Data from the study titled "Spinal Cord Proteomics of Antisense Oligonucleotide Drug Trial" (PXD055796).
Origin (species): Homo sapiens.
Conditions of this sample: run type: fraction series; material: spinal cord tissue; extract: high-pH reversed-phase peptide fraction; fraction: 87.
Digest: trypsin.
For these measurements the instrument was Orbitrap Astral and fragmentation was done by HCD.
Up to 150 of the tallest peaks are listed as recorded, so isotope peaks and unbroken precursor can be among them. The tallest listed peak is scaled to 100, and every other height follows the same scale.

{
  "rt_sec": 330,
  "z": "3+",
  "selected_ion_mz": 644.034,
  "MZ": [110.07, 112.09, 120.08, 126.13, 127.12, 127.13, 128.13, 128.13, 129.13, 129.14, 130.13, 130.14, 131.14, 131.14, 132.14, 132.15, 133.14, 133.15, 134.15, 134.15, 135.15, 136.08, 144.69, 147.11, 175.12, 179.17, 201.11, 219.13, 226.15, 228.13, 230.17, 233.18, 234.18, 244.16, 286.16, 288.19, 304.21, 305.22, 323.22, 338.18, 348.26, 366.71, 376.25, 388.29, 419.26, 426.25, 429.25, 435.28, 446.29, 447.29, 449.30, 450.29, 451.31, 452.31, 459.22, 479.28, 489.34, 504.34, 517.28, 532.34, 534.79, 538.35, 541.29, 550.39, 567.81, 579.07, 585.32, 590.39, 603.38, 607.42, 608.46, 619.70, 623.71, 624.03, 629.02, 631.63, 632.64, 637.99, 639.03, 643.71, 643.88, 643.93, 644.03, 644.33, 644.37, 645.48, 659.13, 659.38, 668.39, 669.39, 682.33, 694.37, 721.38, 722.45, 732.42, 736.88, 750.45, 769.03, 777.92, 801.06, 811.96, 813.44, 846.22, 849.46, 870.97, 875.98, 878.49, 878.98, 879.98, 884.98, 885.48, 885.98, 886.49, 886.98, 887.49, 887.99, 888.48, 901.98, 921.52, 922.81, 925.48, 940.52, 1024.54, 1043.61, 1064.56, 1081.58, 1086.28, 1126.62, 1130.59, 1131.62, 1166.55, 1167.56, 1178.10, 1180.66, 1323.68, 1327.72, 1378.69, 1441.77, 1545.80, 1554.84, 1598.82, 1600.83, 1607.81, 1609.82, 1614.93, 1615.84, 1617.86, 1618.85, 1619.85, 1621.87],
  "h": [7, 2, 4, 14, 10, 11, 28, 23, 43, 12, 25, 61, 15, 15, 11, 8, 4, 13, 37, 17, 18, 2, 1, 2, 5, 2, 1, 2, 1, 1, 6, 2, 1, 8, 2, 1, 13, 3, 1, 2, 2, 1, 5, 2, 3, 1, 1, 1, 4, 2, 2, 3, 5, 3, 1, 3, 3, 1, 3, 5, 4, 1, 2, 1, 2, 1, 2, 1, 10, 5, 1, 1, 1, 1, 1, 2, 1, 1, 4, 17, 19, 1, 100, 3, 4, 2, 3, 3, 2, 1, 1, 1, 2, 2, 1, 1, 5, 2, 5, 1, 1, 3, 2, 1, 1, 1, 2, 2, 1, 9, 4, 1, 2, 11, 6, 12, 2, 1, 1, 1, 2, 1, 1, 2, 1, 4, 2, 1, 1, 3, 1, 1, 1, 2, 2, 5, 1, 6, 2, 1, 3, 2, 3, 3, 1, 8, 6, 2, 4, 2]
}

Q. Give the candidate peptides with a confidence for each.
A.
- [TMTpro]-AINFVTEEDK[TMTpro]R, 0.99

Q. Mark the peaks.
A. imm(R-17) (112.09); imm(F) (120.08); reporter ion (126.13); reporter ion (127.12); reporter ion (127.13); reporter ion (128.13); reporter ion (128.13); reporter ion (129.13); reporter ion (129.14); reporter ion (130.13); reporter ion (130.14); reporter ion (131.14); reporter ion (131.14); reporter ion (132.14); reporter ion (132.15); reporter ion (133.14); reporter ion (133.15); reporter ion (134.15); reporter ion (134.15); reporter ion (135.15); y(1) (175.12); y(2)^2+ (304.21); whole tag (305.22); a(1) (348.26); b(1) (376.25); y(4)^2+ (426.25); b(2) (489.34); y(6)^2+ (541.29); y(2)-17 (590.39); b(3) (603.38); y(2) (607.42); precursor^3+ (644.03); precursor^3+ iso1 (644.37); y(9)^2+ (721.38); y(3) (722.45); b(4) (750.45); y(10)^2+ (777.92); b(10)^2+ (878.49); y(6)-17 (1064.56); y(6) (1081.58); y(7) (1180.66); b(9) (1323.68); y(8) (1327.72); y(9) (1441.77); y(10) (1554.84)

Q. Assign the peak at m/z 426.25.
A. That's y(4)^2+ at m/z 426.25, in other words the last 4 residues (EDKR), charge 2+.

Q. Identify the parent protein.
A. Eukaryotic initiation factor 4A-II (EIF4A2, Q14240), residues 373 to 383.

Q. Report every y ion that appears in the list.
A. y1, y2, y3, y4, y6, y7, y8, y9 and y10.